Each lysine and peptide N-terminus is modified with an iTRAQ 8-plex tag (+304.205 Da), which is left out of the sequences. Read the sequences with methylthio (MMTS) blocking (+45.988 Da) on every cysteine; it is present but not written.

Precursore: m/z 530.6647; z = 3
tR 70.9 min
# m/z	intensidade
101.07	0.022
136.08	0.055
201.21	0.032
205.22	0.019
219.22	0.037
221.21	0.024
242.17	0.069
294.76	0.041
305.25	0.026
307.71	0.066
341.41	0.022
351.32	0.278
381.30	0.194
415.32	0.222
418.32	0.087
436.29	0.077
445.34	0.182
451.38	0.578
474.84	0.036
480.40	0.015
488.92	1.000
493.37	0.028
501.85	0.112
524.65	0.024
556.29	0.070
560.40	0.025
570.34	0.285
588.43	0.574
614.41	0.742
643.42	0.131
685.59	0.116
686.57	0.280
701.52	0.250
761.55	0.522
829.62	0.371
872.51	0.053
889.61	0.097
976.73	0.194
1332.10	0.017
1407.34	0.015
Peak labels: 488.92: b6^2; 614.41: y2; 451.38: y1; 588.43: b3; 761.55: y3; 829.62: b5; 570.34: b7^2 or b3-H2O; 351.32: b4^2; 701.52: b4; 415.32: b5^2; 381.30: y3^2; 976.73: b6; 445.34: y4^2; 501.85: y5^2; 889.61: y4; 418.32: b1; 436.29: y4-H2O^2; 307.71: y2^2; 136.08: imm(Y); 872.51: y4-NH3; 294.76: b3^2; 560.40: a3; 524.65: p-H2O^3
What it could be:
- LAVLQFYK (confident, 99%)
Modified residues: only the fixed ones | Theoretical neutral mass: 1588.9802 Da | Precursor error: -5.0 ppm | Intensity explained: 86% | Cleavages seen: 6 of 7 | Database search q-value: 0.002 | Residues whose order the peaks leave open: A2-V3

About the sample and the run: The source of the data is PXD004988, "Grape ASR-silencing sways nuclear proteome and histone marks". The sample was sourced from Vitis vinifera. The study examines how RNAi knockdown of the grape ASR gene VvMSA affects the nuclear proteome of embryogenic cells. Nuclear proteins from wild-type and VvMSA-RNAi cells, four biological replicates each, were split into three sequential extraction fractions. Each fraction set was compared by iTRAQ 8-plex after SCX peptide fractionation. Digested with trypsin. Data acquired on LTQ Orbitrap Velos. Fragment masses are of low resolution, good to about 0.5 m/z.